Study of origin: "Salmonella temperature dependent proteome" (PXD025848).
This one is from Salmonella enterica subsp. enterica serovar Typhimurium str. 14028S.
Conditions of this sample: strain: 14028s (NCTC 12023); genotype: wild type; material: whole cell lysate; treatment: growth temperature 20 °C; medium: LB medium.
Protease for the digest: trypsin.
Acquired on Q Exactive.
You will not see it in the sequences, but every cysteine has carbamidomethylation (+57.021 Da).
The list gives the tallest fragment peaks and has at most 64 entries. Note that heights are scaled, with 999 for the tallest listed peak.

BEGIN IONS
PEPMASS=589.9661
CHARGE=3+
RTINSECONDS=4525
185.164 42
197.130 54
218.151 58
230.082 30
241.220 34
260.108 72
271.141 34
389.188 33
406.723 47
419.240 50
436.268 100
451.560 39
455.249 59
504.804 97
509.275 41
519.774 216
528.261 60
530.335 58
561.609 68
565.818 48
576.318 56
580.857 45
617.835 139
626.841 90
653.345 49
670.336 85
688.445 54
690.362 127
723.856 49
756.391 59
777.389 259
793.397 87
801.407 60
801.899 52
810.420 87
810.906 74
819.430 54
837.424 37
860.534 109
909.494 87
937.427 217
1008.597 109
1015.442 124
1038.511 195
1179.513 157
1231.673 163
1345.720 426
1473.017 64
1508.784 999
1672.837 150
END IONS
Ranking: {"MQYNTLGNTDLRVSR": 0.90}
Modified residues: none
Formula: C73H122N24O25S
Theoretical neutral mass: 1766.8734 Da
Precursor mass error: +1.8 ppm
Bonds covered: 5 of 14
Interpreted peaks:
260.11: b2
509.28: y9^2
565.82: y10^2
1231.67: y11
1345.72: y12
1508.78: y13